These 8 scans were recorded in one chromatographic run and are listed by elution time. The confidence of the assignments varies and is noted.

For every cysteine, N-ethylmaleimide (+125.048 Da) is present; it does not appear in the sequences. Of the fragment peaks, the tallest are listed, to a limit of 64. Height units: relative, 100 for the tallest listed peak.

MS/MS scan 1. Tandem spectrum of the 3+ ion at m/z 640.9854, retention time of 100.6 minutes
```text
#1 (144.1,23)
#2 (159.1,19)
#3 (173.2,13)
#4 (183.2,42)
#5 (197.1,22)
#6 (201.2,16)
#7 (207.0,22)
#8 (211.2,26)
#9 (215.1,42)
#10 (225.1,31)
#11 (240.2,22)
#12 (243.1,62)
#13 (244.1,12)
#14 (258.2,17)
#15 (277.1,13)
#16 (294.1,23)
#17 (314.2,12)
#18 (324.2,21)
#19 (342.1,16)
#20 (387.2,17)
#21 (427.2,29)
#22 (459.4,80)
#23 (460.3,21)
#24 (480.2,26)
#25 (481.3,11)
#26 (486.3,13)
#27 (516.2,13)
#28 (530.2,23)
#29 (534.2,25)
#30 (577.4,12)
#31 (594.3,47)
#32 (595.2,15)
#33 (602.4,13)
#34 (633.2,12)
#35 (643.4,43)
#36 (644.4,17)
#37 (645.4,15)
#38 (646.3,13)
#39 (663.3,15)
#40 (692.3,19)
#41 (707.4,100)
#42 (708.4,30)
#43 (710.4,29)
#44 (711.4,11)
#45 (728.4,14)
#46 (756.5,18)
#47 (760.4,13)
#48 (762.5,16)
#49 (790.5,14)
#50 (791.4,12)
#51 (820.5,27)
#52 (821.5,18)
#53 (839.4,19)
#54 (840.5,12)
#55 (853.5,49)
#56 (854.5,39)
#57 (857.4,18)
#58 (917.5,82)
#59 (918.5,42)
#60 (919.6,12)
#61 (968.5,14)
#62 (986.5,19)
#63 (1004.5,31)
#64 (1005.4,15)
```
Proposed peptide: (+42.01)-EAVEKEFEPLLNWM(+15.99)K (75%) or something else (25%)
Peak identities:
144.1: a1
159.1: W immonium
215.1: a2
225.1: b2-H2O
243.1: b2
277.1: y2-NH3
294.1: y2
314.2: a3
324.2: b3-H2O
342.1: b3
459.4: y7 2+
480.2: y3
481.3: y3 isotope
594.3: y4
595.2: y4 isotope
707.4: y5
708.4: y5 isotope
710.4: b6-H2O
711.4: b6-H2O isotope
728.4: b6
790.5: y12 2+
820.5: y6
821.5: y6 isotope
917.5: y7
918.5: y7 isotope
986.5: b8-H2O
1004.5: b8
1005.4: b8 isotope

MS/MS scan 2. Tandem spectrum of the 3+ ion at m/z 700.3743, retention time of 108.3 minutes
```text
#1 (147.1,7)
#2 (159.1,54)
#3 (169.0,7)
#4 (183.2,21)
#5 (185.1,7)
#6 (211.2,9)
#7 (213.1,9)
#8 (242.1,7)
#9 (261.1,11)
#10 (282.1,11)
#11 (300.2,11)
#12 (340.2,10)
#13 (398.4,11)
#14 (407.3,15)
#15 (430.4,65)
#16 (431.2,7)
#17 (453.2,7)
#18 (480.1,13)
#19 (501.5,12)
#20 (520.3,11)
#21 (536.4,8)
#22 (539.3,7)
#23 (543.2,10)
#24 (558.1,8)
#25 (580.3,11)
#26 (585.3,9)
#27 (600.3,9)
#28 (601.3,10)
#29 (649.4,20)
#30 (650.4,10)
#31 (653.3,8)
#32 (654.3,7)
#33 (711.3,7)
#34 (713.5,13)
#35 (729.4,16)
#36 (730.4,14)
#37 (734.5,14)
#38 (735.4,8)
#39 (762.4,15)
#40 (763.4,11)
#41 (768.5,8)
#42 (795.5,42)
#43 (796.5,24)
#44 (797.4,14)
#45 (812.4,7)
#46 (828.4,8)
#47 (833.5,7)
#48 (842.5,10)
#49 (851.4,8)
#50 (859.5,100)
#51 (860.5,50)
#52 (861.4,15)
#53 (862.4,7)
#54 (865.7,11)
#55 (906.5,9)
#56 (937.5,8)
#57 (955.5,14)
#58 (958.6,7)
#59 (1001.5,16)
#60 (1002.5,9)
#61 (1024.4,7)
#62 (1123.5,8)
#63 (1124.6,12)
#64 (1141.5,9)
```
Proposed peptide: (+42.01)-EQIKLDEGWVPLEIM(+15.99)IK (80%) or something else (20%)
Peak identities:
147.1: y1
159.1: W immonium
242.1: y2-H2O
282.1: b2-H2O
300.2: b2
407.3: y3
430.4: y7 2+
480.1: y8 2+
520.3: y4
601.3: y10 2+
649.4: y5
650.4: y5 isotope
762.4: y6
842.5: y7-NH3
859.5: y7
860.5: y7 isotope
937.5: b8-H2O
955.5: b8
958.6: y8
1124.6: b9-NH3
1141.5: b9

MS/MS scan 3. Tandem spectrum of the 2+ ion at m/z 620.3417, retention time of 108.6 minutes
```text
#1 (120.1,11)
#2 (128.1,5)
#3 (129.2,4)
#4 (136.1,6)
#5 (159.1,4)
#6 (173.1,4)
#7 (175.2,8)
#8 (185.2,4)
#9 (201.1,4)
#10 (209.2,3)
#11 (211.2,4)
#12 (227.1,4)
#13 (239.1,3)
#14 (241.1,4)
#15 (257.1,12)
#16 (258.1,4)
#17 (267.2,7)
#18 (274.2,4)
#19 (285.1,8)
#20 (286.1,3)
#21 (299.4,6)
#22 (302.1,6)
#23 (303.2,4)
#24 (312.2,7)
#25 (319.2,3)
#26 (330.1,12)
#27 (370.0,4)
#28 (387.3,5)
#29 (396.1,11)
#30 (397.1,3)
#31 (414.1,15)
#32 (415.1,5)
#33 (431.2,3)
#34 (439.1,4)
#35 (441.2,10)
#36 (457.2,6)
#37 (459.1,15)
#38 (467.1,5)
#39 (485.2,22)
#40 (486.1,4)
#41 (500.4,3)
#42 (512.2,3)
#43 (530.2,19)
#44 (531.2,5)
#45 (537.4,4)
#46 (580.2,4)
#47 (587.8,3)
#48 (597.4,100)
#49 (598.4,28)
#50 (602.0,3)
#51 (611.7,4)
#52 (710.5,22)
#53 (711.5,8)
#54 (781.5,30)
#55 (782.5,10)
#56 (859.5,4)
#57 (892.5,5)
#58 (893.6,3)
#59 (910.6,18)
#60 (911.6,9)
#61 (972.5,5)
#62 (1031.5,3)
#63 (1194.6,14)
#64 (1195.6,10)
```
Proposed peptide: CTEALPLLVR (99%)
Peak identities:
175.2: y1
201.1: a1
274.2: y2
299.4: y5 2+
302.1: a2
312.2: b2-H2O
330.1: b2
387.3: y3
431.2: a3
441.2: b3-H2O
459.1: b3
500.4: y4
512.2: b4-H2O
530.2: b4
531.2: b4 isotope
597.4: y5
598.4: y5 isotope
710.5: y6
711.5: y6 isotope
781.5: y7
782.5: y7 isotope
892.5: y8-H2O
910.6: y8
911.6: y8 isotope

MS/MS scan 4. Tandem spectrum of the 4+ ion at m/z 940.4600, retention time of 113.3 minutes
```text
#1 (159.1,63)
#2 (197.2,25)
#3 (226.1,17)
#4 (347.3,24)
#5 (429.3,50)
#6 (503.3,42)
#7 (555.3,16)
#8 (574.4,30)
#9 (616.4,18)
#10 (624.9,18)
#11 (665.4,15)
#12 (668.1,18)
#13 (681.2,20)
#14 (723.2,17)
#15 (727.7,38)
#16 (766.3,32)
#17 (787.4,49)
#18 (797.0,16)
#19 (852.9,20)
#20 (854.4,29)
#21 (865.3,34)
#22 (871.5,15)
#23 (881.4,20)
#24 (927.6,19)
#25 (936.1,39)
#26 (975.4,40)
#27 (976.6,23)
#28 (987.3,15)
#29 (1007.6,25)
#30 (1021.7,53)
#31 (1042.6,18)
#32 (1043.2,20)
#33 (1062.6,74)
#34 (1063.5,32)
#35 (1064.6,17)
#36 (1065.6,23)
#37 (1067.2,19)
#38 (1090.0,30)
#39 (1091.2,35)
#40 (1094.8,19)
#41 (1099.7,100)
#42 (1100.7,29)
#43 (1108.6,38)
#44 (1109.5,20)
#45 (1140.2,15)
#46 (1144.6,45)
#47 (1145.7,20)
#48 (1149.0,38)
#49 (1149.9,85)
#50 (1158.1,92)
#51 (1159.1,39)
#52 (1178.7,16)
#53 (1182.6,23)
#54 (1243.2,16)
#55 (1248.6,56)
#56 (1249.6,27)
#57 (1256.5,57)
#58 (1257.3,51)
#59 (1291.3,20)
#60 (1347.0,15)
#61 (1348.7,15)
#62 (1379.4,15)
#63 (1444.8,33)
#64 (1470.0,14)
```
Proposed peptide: LGVHPLSCHGWVLGEHGDSSVPVWSGMNVAGVSLK and a sodium ion in place of a proton (+21.982 Da), position not fixed by the fragments (40%) or something else (60%)
Peak identities:
159.1: W immonium
347.3: y3
429.3: y4-NH3
503.3: y5
574.4: y6
624.9: y12 2+
723.2: y14 2+
787.4: y8
936.1: p-H2O 4+
975.4: y10
976.6: y10 isotope
1021.7: b18 2+
1062.6: y11
1063.5: y11 isotope
1090.0: y21 2+
1108.6: b20 2+ or b10-H2O
1149.0: b21-H2O 2+
1158.1: b21 2+
1248.6: y12
1249.6: y12 isotope
1256.5: b23 2+
1444.8: y14

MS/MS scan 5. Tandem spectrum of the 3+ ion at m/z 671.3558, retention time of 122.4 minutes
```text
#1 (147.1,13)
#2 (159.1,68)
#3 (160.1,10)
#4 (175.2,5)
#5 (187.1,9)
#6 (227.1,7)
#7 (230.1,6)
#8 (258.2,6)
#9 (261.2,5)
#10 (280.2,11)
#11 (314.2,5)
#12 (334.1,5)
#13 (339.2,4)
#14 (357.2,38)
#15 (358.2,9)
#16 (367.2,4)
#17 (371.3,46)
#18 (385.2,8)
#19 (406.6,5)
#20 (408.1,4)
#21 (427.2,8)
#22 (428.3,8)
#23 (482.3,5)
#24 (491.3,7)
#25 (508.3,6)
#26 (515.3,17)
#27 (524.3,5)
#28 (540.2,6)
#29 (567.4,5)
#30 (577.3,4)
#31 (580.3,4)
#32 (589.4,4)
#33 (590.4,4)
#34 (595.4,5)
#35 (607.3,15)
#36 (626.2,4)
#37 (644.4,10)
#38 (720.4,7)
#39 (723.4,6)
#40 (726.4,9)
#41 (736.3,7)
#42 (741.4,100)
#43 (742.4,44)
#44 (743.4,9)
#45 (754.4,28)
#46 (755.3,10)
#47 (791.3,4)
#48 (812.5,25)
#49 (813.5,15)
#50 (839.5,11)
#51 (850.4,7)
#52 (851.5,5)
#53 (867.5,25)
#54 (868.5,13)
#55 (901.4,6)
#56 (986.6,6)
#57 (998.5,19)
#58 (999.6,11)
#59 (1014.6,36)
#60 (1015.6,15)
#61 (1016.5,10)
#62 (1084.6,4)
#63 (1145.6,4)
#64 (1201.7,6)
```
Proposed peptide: KEDLVFIFWAPESAPLK and a sodium ion in place of a proton (+21.982 Da), position not fixed by the fragments (90%)
Peak identities:
147.1: y1
159.1: W immonium
258.2: y5 2+
280.2: b2
339.2: y3-H2O
357.2: y3
358.2: y3 isotope
367.2: a3
371.3: y7 2+
508.3: b4
515.3: y5
607.3: b5
644.4: y6
723.4: y7-H2O
726.4: a6
736.3: b6-H2O
741.4: y7
742.4: y7 isotope
754.4: b6
755.3: b6 isotope
812.5: y8
813.5: y8 isotope
839.5: a7
850.4: b7-NH3
851.5: b7-NH3 isotope
867.5: b7
868.5: b7 isotope
998.5: y9
999.6: y9 isotope
1014.6: b8
1015.6: b8 isotope
1145.6: y10

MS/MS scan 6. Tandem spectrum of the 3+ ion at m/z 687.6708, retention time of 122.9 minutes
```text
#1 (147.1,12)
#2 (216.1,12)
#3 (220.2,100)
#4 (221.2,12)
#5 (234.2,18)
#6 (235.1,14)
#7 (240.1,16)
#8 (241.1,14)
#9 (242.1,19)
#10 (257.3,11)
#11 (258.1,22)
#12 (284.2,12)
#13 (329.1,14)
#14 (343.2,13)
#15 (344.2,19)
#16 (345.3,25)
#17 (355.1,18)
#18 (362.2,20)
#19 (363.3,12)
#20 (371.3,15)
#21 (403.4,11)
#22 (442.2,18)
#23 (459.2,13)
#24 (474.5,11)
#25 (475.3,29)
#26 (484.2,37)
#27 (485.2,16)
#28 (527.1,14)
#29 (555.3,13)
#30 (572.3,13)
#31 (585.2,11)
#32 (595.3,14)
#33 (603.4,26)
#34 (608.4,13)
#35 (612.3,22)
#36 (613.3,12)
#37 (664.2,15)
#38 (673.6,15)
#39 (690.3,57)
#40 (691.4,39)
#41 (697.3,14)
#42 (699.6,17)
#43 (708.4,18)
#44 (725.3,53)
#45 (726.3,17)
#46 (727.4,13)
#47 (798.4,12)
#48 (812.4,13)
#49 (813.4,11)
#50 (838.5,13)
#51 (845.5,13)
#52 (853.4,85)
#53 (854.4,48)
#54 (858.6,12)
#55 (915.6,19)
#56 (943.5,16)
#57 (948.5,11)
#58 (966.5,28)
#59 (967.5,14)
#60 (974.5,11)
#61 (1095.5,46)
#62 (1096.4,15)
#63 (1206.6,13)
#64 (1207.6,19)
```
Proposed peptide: no confident match

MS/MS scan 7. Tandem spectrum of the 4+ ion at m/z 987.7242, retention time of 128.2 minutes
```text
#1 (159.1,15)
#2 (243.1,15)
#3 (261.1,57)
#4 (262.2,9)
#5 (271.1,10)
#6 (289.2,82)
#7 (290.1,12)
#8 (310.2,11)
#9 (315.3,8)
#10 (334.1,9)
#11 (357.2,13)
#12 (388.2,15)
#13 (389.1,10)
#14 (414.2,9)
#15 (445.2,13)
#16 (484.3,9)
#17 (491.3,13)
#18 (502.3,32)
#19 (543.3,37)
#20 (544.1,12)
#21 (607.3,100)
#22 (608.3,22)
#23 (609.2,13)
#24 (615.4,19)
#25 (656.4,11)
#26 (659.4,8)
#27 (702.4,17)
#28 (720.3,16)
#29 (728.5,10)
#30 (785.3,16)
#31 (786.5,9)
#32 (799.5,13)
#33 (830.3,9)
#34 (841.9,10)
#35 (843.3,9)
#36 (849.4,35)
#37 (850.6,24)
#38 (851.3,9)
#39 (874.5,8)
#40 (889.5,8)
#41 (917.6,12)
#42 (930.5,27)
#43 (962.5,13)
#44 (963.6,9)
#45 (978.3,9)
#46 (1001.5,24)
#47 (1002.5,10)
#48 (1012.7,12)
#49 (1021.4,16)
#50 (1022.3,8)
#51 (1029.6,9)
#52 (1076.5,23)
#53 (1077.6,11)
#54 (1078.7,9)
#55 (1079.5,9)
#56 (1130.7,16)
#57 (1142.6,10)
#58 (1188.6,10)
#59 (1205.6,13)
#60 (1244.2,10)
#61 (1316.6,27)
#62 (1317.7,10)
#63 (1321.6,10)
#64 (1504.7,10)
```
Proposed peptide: (+42.01)-VFVGGLSPDTSEEQIKEYFGAFGEIENIELPM(+15.99)DTK (90%)
Peak identities:
261.1: a2
271.1: b2-H2O
289.2: b2
388.2: b3
445.2: b4
484.3: b5-H2O
502.3: b5
607.3: y5
608.3: y5 isotope
615.4: b6
702.4: b7
720.3: y6
799.5: b8
849.4: y7
850.6: y7 isotope
930.5: b17 2+
962.5: y8
963.6: y8 isotope
1076.5: y9
1077.6: y9 isotope
1188.6: y10-NH3
1205.6: y10
1504.7: y13

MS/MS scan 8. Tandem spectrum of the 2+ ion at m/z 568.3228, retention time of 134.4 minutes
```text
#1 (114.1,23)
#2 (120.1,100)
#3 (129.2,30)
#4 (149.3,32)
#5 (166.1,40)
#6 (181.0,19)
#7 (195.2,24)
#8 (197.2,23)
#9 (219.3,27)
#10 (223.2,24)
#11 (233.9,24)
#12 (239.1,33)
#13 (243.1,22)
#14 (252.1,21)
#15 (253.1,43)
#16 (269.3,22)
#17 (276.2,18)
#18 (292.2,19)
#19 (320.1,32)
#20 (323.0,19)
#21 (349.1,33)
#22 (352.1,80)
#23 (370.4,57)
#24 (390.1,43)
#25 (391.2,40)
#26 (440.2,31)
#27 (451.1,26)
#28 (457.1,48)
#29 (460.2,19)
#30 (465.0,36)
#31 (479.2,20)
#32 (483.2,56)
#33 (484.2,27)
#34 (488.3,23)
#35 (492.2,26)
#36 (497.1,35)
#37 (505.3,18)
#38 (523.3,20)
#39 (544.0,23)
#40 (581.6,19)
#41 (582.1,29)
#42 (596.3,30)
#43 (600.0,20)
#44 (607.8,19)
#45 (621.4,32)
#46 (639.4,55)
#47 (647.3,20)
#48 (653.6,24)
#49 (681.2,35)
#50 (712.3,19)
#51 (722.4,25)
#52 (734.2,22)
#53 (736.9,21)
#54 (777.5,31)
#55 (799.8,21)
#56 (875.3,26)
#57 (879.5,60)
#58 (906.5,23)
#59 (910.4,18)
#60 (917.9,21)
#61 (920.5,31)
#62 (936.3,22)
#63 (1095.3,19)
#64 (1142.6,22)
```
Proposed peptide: (+42.01)-LTIIVGPFSF (75%) or something else (25%)
Peak identities:
120.1: F immonium
166.1: y1
239.1: b2-H2O
253.1: y2
352.1: b3-H2O
370.4: b3
479.2: y4-H2O
483.2: b4
497.1: y4
621.4: b6-H2O
639.4: b6
879.5: y8

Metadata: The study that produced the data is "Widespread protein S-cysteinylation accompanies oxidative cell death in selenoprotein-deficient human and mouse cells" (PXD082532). Species in the dataset: Homo sapiens and Mus musculus. Sample conditions: extract: in-gel tryptic digest. Digestion enzyme: trypsin. The instrument was Orbitrap Fusion Lumos, and the fragmentation method was HCD. MS2 resolution: low (0.5 m/z tolerance).